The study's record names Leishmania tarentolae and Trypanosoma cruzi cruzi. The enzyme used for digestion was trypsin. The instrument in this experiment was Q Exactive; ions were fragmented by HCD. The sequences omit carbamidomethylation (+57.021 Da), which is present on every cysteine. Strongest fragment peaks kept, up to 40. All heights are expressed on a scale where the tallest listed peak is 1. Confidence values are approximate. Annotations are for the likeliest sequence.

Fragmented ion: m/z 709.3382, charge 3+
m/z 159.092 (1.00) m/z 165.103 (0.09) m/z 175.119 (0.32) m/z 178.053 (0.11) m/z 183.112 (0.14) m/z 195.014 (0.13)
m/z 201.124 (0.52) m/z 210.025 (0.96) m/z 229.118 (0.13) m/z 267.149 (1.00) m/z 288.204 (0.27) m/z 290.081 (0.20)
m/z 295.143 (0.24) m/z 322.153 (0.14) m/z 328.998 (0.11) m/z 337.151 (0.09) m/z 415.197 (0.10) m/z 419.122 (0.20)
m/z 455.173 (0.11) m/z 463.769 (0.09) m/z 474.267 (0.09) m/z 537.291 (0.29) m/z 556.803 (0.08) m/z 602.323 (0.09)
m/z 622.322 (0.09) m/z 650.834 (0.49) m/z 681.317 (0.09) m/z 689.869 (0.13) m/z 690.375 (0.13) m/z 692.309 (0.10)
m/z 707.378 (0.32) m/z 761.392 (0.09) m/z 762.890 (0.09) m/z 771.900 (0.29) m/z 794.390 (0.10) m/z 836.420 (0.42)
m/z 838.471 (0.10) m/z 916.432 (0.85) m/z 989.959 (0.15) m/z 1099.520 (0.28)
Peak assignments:
175.119  y1 +R
463.769  y7^2
556.803  y9^2 +GE
622.322  y10^2 +M
650.834  y11^2 +G
707.378  y12^2 +L
771.900  y13^2 +E
836.420  y14^2 +E
916.432  y15^2 +C
989.959  y16^2 +F
295.143  b2 +FF
455.173  b3 +C
838.471  y6-NH3
762.890  y13-H2O^2
267.149  a2
290.081  CE internal
419.122  CEE internal
159.092  imm W
Matches:
1) FFCEELGMGEAPLRQWR (prob. 99%)
Bond coverage: 10 of 16; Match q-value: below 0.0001; From protein: Uncharacterized protein (LtaPh_1812100, A0A640KK55); Taxon: Leishmania tarentolae